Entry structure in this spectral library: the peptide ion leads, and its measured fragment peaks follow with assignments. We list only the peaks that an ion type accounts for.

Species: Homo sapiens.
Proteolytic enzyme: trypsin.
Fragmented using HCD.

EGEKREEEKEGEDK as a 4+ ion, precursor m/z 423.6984
'102.06': 114 (a1)
'129.10': 217 (y1-H2O)
'130.09': 79 (y1-NH3)
'147.11': 84 (y1)
'159.08': 14 (a2)
'169.06': 38 (b2-H2O)
'187.07': 15 (b2)
'262.14': 85 (y2)
'298.10': 15 (b3-H2O)
'356.17': 11 (b6-H2O²⁺)
'373.17': 12 (y3-H2O)
'391.44': 36 (y13⁴⁺)
'391.69': 38 (y13⁴⁺+i)
'408.69': 14 (y7-H2O²⁺)
'416.86': 16 (y10³⁺)
'419.20': 1000 (p-H2O⁴⁺)
'419.45': 979 (p-NH3⁴⁺)
'420.69': 31 (b7-H2O²⁺)
'448.20': 116 (y4)
'459.56': 61 (y11³⁺)
'485.22': 51 (b8-H2O²⁺)
'515.89': 151 (b13³⁺)
'521.58': 61 (y13³⁺)
'549.27': 75 (b9-H2O²⁺)
'558.27': 13 (b9²⁺)
'559.23': 17 (y5-H2O)
'577.24': 44 (y5)
'969.42': 11 (b8-H2O)
Confidence: 0.99

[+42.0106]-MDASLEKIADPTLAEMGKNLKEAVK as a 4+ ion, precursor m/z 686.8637
'102.06': 152 (imm. E)
'104.05': 578 (imm. M)
'129.10': 1000 (y1-H2O)
'130.09': 207 (y1-NH3)
'146.06': 783 (a1)
'147.11': 344 (y1)
'174.06': 809 (b1)
'246.18': 128 (y2)
'256.09': 214 (int DAS-H2O)
'274.10': 161 (int DAS)
'289.09': 592 (b2)
'317.22': 137 (y3)
'360.12': 165 (b3)
'428.25': 174 (y4-H2O)
'429.14': 174 (b4-H2O)
'542.23': 131 (b5-H2O)
'559.33': 142 (y10²⁺)
'659.36': 215 (y12²⁺)
'715.91': 125 (y13²⁺)
'801.49': 147 (y7)
'814.95': 290 (y15²⁺)
'872.47': 124 (y16²⁺)
'907.99': 138 (y17²⁺)
'986.60': 210 (y9)
Confidence: 0.99

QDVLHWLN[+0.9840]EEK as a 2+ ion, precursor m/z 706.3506
'110.07': 682 (imm. H)
'129.10': 825 (y1-H2O)
'130.09': 428 (y1-NH3)
'147.11': 556 (y1)
'159.09': 118 (imm. W)
'223.16': 132 (int LH-CO)
'226.08': 562 (b2-H2O)
'227.07': 133 (b2-NH3)
'244.09': 531 (b2)
'251.15': 259 (int LH)
'258.15': 732 (y2-H2O)
'276.16': 395 (y2)
'296.15': 138 (int HW-CO)
'300.17': 127 (int WL)
'324.15': 346 (int HW)
'325.15': 453 (b3-H2O)
'326.14': 149 (b3-NH3)
'343.16': 630 (b3)
'350.22': 130 (int VLH)
'374.12': 120 (int N[+0.9840]EE)
'387.19': 668 (y3-H2O)
'405.20': 228 (y3)
'437.23': 187 (int LHW)
'438.24': 340 (b4-H2O)
'439.23': 133 (b4-NH3)
'478.73': 196 (y7²⁺)
'520.23': 377 (y4)
'552.26': 311 (int HWLN[+0.9840])
'575.30': 351 (b5-H2O)
'576.28': 784 (b5-NH3)
'593.31': 148 (b5)
'633.31': 549 (y5)
'697.35': 286 (p-H2O²⁺)
'697.84': 310 (p-NH3²⁺)
'762.36': 306 (b6-NH3)
'819.39': 1000 (y6)
'875.45': 190 (b7-NH3)
'956.46': 743 (y7)
'989.50': 188 (b8-H2O)
'990.48': 260 (b8-NH3)
'1069.55': 255 (y8)
'1119.52': 169 (b9-NH3)
Confidence: 0.99